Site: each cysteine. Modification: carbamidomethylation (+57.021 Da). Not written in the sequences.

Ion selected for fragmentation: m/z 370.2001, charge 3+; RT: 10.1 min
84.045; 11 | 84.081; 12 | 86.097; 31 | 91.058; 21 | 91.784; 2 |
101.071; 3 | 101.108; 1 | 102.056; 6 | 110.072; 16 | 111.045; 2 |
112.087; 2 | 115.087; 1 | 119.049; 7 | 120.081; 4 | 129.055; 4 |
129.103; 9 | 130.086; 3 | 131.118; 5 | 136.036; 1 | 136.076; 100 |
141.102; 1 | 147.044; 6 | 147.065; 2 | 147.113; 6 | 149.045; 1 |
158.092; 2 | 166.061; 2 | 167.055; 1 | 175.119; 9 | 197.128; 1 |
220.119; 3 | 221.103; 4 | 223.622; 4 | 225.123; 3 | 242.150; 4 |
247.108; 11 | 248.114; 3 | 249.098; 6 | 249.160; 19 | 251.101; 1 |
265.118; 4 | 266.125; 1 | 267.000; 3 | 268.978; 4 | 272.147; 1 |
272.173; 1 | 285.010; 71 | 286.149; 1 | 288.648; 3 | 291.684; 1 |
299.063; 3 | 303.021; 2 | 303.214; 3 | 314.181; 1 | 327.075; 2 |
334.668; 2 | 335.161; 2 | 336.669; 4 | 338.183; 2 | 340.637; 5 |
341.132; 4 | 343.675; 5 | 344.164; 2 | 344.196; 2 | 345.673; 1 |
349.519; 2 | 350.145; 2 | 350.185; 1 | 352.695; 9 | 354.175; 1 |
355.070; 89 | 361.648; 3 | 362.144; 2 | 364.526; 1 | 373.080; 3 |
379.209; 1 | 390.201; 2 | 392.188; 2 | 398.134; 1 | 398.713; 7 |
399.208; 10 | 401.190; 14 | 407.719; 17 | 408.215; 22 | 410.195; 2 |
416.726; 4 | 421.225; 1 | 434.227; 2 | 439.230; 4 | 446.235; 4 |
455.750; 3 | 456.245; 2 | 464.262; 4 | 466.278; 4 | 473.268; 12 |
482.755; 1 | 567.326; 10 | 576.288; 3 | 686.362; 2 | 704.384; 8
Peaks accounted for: 147.11: y1, 303.21: y2, 466.28: y3, 567.33: y4, 704.38: y5, 352.70: y5++, 416.73: y6++, 473.27: y7++, 129.10: y1-H2O, 130.09: y1-NH3, 407.72: y6-H2O++, 408.22: y6-NH3++, 464.26: y7-H2O++, 249.16: a2, 364.53: precursor-NH3+++, 379.21: internal-IQH, 84.05: imm. Q-NH3, 84.08: imm. K-NH3, 86.10: imm. L/I, 101.07: imm. Q, 101.11: imm. K, 110.07: imm. H, 112.09: imm. R-NH3, 136.08: imm. Y
Hits: {"YIQHTYRK": "confident"}
Modifications: none; Matched intensity: 43%; Protein: Rho GDP-dissociation inhibitor 1 (Arhgdia, Q99PT1); Protein positions: 128-135; Organism: Mus musculus; Measured neutral mass: 1107.578 Da

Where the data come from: Species of origin: Mus musculus. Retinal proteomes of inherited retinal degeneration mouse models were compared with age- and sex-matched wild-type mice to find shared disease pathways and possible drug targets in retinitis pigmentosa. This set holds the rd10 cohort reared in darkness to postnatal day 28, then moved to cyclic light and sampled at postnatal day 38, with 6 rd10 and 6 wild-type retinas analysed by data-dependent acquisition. The sample: material: retina; genotype: wild type; health: healthy; time: postnatal day 38; setting: dark rearing to postnatal day 28, then cyclic light rearing for 9 days; sex: female. Proteins were proteolysed with trypsin. The spectra come from Q Exactive, and fragmentation was by HCD.